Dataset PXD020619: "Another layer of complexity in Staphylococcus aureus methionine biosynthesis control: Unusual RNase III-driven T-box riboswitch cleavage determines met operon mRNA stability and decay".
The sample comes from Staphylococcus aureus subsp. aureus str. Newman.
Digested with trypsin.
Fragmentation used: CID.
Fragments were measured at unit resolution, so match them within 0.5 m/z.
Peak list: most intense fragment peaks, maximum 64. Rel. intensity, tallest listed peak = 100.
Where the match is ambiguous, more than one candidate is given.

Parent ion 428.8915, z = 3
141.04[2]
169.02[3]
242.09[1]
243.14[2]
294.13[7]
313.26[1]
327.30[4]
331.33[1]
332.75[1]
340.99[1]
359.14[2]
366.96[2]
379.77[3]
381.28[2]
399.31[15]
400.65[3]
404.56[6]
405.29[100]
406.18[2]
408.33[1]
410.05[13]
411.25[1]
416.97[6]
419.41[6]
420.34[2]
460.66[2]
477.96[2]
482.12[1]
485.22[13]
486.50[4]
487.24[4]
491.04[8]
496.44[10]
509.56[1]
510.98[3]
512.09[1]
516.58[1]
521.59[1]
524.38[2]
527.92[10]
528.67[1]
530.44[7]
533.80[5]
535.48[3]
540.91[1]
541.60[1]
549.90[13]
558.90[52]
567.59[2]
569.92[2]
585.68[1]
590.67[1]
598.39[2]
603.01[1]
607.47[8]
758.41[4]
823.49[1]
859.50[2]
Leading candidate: APGSITPHTEFK
Est. probability: 0.99
Modifications: none | Elemental formula: C58H89N15O18 | Theoretical neutral mass: 1283.6510 Da | Intensity explained: 62% | Bonds covered: 5 of 11 | Protein match: Elongation factor Tu (tuf, A6QEK0) | Cleavage: one end was not made by the enzyme
What each peak is: 169.02 = b2, 294.13 = y2, 379.77 = y6++, 399.31 = y11-H2O+++, 405.29 = y11+++, 496.44 = b10++, 530.44 = y9++, 549.90 = y10-H2O++, 558.90 = y10++, 607.47 = y11++, 758.41 = y6